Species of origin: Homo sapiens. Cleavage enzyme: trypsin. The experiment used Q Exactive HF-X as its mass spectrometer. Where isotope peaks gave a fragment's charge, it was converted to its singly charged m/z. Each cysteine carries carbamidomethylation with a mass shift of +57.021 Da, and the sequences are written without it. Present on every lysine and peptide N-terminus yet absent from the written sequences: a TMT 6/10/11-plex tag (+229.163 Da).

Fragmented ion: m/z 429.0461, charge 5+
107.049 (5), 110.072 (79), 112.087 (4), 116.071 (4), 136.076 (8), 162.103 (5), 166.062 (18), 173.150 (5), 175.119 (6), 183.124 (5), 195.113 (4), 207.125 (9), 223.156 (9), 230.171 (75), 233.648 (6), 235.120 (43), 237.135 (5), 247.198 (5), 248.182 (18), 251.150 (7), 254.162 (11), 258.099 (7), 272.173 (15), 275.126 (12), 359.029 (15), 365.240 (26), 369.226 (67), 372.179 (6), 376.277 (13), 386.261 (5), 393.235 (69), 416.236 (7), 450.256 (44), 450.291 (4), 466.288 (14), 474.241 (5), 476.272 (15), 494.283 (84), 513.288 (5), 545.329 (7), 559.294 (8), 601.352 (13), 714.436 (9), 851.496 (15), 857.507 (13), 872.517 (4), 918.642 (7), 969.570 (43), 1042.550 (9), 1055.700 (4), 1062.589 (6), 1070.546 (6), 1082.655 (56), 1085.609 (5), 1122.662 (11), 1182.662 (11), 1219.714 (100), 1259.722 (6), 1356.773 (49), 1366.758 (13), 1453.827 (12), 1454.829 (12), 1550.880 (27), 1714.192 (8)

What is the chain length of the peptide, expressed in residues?
The peptide is 15 residues long.

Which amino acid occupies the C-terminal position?
P, that is, proline.

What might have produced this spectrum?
{"YTPPPHHIGKGEPRP": 0.99}

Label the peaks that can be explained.
116.071 → y1
272.173 → y2
369.226 → y3
969.570 → y7
1082.655 → y8
1219.714 → y9
1356.773 → y10
1453.827 → y11
1550.880 → y12
393.235 → b1
494.283 → b2
254.162 → y2-18
601.352 → y9-18^2+
476.272 → b2-18
365.240 → a1
466.288 → a2
195.113 → int. PP
207.125 → int. PH-28
223.156 → int. HI-28
235.120 → int. PH
251.150 → int. HI
275.126 → int. HH
372.179 → int. PHH
110.072 → imm H
112.087 → imm R-17
136.076 → imm Y
230.171 → cleaved tag
1454.829 → y11 iso1